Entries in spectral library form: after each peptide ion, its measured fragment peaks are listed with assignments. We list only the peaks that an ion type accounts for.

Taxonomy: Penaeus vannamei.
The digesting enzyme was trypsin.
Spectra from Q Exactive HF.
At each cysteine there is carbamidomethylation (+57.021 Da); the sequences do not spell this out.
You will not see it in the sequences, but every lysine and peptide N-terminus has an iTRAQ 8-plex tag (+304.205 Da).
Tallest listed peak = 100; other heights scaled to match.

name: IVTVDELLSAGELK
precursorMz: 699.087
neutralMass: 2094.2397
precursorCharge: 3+
masses: [102.055,159.076,183.113,187.070,201.123,216.097,245.075,305.209,316.149,418.293,451.314,517.361,564.402,600.403,618.412,693.436,717.475,750.464,821.498,832.506,908.531,961.546,1021.615,1074.628]
heights: [19,9,11,10,11,8,22,18,11,43,76,33,41,7,19,9,26,54,21,34,34,100,9,46]
assignment: ["imm(E)","int(SA)","int(VT-H2O)","int(GE)","int(VT)","int(SAG)","int(DE)","intact tag","int(TVD)","b1","y1","b2","y2","b3-H2O","b3","y3","b4","y4","y5","b5","y6","b6","y7","b7"]
Confidence: firm

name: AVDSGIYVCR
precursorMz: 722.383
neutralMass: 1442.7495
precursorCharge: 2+
masses: [112.087,136.076,158.094,175.119,318.123,335.148,348.252,376.247,417.188,447.325,475.316,580.256,590.344,597.279,677.382,710.376,713.879,734.395,767.385,847.485,854.418,969.445,1010.547,1068.515]
heights: [8,29,8,61,28,9,9,100,8,9,23,7,41,11,9,11,8,18,11,20,87,34,13,42]
assignment: ["imm(R-NH3)","imm(Y)","y1-NH3","y1","y2-NH3","y2","a1","b1","y3-NH3","a2","b2","y4-NH3","b3","y4","b4","y5","p-NH3^2+","b5","y6","b6","y7","y8","b7","y9"]
Confidence: firm

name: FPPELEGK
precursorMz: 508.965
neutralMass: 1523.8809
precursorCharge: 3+
masses: [102.055,324.155,424.285,437.241,451.319,452.277,537.310,619.369,637.380,750.477,775.429]
heights: [17,24,17,8,47,100,11,7,20,7,22]
assignment: ["imm(E)","int(PPE)","a1","int(PPEL)","y1","b1","y7^2+","y3-H2O","y3","y4","b4"]
Confidence: firm